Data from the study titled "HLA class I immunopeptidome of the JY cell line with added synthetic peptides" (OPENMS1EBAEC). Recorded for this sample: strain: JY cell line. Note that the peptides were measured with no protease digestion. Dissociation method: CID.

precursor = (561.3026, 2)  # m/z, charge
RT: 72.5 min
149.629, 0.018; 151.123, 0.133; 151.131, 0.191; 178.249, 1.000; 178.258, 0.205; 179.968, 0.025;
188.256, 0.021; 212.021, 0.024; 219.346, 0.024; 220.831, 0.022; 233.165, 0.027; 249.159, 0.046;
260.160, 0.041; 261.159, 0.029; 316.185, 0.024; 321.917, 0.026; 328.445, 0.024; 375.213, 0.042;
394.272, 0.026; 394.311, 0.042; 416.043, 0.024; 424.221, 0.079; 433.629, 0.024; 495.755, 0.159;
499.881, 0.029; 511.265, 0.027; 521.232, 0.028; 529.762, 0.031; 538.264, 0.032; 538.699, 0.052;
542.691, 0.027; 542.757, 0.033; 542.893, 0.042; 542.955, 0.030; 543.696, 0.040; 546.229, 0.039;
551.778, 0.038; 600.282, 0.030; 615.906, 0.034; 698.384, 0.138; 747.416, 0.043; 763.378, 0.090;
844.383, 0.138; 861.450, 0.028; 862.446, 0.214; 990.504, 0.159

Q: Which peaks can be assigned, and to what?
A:
  260.160 y2 +QL
  698.384 y7
  861.450 y8 +Y
  261.159 b2 +FI
  424.221 b3 +Y
  538.264 b5 +GG
  763.378 b7 +PQ
  862.446 b8 +V
  990.504 b9 +Q
  233.165 a2

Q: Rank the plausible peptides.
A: FIYGGPQVQL, 0.99